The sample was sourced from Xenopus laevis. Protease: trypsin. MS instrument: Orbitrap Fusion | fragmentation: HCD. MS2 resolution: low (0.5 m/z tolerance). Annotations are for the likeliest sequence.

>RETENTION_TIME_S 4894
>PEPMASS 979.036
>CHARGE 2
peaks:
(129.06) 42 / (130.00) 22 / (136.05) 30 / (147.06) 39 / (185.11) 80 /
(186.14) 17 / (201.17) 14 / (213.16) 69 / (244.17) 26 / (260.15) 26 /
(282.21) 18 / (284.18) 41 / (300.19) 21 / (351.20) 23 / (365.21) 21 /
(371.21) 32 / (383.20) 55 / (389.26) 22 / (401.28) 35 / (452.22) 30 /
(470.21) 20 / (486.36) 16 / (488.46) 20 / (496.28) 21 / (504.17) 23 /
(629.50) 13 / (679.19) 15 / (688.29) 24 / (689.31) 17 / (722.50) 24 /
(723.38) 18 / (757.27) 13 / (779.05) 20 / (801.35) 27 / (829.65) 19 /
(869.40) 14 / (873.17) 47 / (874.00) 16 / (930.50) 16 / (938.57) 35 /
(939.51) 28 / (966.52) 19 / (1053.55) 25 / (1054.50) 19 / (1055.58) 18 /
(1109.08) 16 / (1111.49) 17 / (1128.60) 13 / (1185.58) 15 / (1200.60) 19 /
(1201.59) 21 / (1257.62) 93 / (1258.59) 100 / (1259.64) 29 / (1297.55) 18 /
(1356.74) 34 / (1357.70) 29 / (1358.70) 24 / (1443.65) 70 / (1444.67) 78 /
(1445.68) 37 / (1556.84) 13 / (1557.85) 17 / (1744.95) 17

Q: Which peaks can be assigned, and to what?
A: 147.06 (y1), 260.15 (y2), 389.26 (y3), 504.17 (y4), 688.29 (y6), 801.35 (y7), 938.57 (y8), 1053.55 (y9), 1200.60 (y10), 1257.62 (y11), 629.50 (y11^2), 1356.74 (y12), 679.19 (y12^2), 1443.65 (y13), 722.50 (y13^2), 1556.84 (y14), 779.05 (y14^2), 829.65 (y15^2), 1744.95 (y16), 873.17 (y16^2), 213.16 (b2), 300.19 (b3), 401.28 (b4), 129.06 (y1-H2O), 371.21 (y3-H2O), 282.21 (b3-H2O), 383.20 (b4-H2O), 496.28 (b5-H2O), 185.11 (a2), 486.36 (a5), 1128.60 (a11), 1054.50 (y9 iso1), 1357.70 (y12 iso1), 1444.67 (y13 iso1)

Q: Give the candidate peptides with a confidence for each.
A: VISTLSVGFDHLALDEIK (confident)

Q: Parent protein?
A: Glyoxylate reductase/hydroxypyruvate reductase (LOC398508, Q6NTT1), residues 92 to 109 (shared; other genes: 4).

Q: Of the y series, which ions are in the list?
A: y1, y2, y3, y4, y6, y7, y8, y9, y10, y11, y12, y13, y14, y15 and y16.